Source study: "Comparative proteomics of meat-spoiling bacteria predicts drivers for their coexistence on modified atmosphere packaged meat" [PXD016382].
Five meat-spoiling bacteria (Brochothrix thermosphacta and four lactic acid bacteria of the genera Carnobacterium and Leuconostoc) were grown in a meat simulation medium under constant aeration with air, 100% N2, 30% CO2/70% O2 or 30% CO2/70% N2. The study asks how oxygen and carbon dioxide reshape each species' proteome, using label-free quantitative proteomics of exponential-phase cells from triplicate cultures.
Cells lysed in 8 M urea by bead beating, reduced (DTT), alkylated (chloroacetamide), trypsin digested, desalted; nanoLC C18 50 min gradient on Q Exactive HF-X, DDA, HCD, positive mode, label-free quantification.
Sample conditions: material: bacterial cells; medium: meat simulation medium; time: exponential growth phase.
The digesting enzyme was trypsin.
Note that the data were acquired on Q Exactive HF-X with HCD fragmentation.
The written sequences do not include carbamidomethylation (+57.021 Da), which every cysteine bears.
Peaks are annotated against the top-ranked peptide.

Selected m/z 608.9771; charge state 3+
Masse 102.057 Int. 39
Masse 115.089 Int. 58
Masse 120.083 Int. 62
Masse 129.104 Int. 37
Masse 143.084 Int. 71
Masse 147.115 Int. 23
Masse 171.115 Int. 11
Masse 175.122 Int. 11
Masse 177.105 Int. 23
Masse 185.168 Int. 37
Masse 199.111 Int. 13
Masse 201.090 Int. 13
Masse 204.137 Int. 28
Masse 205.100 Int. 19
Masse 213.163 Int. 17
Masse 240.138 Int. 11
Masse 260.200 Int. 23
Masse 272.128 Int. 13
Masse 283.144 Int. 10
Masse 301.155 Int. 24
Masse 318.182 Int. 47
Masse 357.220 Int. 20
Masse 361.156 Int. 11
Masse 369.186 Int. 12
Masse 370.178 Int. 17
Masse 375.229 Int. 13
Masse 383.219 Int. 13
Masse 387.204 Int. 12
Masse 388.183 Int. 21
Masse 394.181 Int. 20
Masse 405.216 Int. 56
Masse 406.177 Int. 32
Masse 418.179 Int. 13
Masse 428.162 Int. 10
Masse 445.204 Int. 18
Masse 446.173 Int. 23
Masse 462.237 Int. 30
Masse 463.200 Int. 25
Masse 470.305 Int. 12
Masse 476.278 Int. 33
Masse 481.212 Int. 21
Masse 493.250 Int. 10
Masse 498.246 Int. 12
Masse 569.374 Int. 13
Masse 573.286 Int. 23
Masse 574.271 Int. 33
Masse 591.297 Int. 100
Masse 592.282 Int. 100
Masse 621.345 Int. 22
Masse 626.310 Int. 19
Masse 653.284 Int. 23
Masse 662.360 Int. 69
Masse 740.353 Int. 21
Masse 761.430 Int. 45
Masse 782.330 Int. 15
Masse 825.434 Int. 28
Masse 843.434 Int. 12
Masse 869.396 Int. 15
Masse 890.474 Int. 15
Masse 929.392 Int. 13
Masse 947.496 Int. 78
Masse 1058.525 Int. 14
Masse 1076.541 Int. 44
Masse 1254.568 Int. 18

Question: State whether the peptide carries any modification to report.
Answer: None to report.

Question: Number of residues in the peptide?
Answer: 17 amino acid residues.

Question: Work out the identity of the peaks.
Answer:
175.122	y1
383.219	y3
498.246	y4
626.310	y6
740.353	y7
869.396	y8
199.111	b2
843.434	b8
592.282	y11-NH3++
825.434	b8-H2O
171.115	a2
102.057	E immonium
120.083	F immonium

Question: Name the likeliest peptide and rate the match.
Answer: TPEPTVFALENGADAHR, probability 0.99
Another precursor seems to contribute: AAEGEVWTDLK, 2+, precursor 609.82. Ions: b2 143.084, y1 147.115, y2 260.200, b3 272.128, y3 375.229, y4 476.278, y5 662.360, y6 761.430, y7 890.474, y8 947.496, y9 1076.541